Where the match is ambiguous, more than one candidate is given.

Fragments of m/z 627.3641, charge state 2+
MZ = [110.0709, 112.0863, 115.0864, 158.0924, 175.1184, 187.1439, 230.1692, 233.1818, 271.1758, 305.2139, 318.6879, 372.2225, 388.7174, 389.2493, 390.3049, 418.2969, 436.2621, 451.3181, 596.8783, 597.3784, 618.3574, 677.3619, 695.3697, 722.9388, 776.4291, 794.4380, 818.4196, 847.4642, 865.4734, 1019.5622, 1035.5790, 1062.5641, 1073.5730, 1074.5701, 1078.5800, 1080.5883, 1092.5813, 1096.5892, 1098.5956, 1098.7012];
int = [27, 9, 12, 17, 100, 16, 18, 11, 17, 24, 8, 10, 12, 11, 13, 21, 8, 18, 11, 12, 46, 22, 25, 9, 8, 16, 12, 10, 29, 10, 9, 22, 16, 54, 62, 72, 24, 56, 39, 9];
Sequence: [TMTpro]-AM[Oxidation]ATVTALR (likely); [TMTpro]-AM[Oxidation]ATVATLR (unlikely)
What each peak is (top candidate): 112.0863 imm R-NH3; 158.0924 y1-NH3; 175.1184 y1; 271.1758 y2-NH3; 305.2139 cleaved tag; 618.3574 prec-H2O(2+); 677.3619 b4-H2O; 695.3697 b4; 776.4291 b5-H2O; 794.4380 b5

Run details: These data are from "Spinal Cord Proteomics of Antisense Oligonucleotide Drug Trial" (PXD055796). Source species: Homo sapiens. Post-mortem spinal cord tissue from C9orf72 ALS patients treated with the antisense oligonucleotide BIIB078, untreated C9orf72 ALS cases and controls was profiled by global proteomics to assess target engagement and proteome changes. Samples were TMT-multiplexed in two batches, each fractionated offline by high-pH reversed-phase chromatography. The sample: run type: fraction series; material: spinal cord tissue; extract: high-pH reversed-phase peptide fraction; fraction: 05. Proteins were proteolysed with trypsin. Instrument = Orbitrap Astral; fragmentation = HCD.